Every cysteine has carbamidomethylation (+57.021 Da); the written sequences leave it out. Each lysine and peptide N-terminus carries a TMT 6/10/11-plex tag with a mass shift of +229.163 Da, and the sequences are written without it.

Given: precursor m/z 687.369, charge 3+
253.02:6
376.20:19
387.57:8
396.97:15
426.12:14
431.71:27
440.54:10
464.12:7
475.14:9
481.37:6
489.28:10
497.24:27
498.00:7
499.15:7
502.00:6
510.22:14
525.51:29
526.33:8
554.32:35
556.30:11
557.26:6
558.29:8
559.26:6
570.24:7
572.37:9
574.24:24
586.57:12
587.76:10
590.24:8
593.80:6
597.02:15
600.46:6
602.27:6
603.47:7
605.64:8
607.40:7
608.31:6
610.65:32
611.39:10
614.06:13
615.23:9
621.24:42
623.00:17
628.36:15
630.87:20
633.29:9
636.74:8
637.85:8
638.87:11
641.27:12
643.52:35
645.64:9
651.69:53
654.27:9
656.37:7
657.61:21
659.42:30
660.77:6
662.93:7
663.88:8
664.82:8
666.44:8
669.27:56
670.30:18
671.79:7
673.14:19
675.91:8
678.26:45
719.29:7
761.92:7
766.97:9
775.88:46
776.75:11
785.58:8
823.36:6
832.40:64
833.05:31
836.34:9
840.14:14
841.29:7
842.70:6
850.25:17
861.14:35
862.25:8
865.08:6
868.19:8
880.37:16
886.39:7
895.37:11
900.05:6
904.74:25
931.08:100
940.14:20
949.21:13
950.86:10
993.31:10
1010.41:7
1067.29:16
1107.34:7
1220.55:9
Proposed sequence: TYITTALGGICGIIGSAY
Probability: 0.90
Modified residues: only the fixed ones
Chemical formula: C90[13C]4H151N20[15N]O28S
Calculated mass: 2059.0863 Da
Bonds covered: 11 of 17
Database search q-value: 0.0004
From protein: NADH dehydrogenase [ubiquinone] 1 alpha subcomplex subunit 11 (Ndufa11, Q9D8B4)
Residues: 22-39
Taxon: Mus musculus
Neutral mass: 2059.085 Da
Residues whose order the peaks leave open: T1-I3, T4-A6, L7-G8, C11-G12
Peak identities: 931.08: b17-H2O(2+), 832.40: b14(2+), 775.88: b13(2+), 554.32: b9(2+), 861.14: b15(2+), 610.65: b10(2+), 904.74: b16(2+), 940.14: b17(2+), 880.37: b6, 510.22: y5, 1220.55: b10, 719.29: b12(2+), 1010.41: y10, 607.40: b3, 253.02: y2

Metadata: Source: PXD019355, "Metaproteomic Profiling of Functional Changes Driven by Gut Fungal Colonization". The specimen is from Mus musculus. Gnotobiotic mice were colonized with a bacterial consortium, a fungal consortium, both, or kept germ-free to study how gut fungi change the host proteome. Jejunal tissue was analysed with TMT 6-plex labelling, with several samples mixed in each run. Experimental condition: material: jejunal tissue. Peptides were generated by digestion with trypsin. Acquisition: CID on Orbitrap Fusion Lumos. Expect fragment mass errors of up to 0.5 m/z.